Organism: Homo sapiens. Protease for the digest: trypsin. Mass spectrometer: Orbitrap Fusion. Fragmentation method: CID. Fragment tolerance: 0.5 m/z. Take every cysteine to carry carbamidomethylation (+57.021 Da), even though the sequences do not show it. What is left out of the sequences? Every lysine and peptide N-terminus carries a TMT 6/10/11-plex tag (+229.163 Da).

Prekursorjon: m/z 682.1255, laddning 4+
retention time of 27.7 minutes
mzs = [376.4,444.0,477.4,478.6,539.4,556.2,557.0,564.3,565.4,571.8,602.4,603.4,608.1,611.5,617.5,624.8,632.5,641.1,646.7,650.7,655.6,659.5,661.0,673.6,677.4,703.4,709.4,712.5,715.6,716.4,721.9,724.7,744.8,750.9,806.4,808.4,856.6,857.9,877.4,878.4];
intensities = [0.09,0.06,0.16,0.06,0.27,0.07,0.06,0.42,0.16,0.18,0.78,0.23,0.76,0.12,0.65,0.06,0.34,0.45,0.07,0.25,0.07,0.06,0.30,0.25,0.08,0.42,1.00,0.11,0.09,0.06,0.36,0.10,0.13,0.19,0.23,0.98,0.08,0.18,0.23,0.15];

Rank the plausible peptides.
EQDQRPLHPVANPHAEISTK (secure)

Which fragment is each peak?
mz,ion
808.4,b12^2+
602.4,b3
617.5,b8^2+
564.3,y3
603.4,b3 13C
877.4,y6
806.4,y5
750.9,b11^2+
477.4,y2
565.4,y3 13C
878.4,y6 13C
712.5,b4-18
376.4,y1
715.6,b10^2+
856.6,b13^2+
677.4,y4
556.2,y8^2+
659.5,y4-18
444.0,b5^2+
478.6,y2 13C

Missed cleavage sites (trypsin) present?
None present.

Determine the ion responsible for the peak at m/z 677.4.
Peak m/z 677.4 -> y4: the last 4 residues (ISTK), charge 1+.

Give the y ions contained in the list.
y1, y2, y3, y4, y5, y6 and y8.